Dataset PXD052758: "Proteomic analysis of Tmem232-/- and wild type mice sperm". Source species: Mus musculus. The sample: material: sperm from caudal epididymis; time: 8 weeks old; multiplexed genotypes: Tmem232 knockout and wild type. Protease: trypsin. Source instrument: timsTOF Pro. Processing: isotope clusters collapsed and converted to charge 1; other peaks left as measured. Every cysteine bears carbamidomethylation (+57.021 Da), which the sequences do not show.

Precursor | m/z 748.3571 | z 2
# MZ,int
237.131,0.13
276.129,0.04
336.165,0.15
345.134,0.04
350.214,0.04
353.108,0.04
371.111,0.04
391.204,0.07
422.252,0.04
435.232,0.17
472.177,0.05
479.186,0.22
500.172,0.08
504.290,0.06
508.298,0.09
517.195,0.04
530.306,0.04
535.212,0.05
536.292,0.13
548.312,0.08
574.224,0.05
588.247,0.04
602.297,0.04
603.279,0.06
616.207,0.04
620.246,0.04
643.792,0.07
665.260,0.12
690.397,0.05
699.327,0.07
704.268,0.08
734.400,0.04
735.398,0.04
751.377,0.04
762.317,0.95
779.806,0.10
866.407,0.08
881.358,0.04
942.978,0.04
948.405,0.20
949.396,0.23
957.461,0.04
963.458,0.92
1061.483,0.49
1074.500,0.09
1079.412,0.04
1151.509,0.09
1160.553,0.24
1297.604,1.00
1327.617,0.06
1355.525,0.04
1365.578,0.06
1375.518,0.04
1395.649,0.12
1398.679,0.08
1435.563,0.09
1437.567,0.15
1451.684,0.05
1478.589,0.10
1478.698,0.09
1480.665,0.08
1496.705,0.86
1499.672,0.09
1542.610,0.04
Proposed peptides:
- TPHVLWPWGCDK - 0.99
Modified residues: only the fixed ones; Calculated monoisotopic mass: 1494.7078 Da; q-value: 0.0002; Taxon: Mus musculus; Measured neutral mass: 1494.700 Da; Stretches of unproven order: T1-P2, G9-K12
Assignments: 237.131 internal-HV, 336.165 b3, 350.214 internal-HVL, 435.232 b4, 479.186 y4, 530.306 b5-H2O, 536.292 internal-HVLW, 548.312 b5, 665.260 y5, 734.400 b6, 762.317 y6, 948.405 y7, 1061.483 y8, 1160.553 y9, 1297.604 y10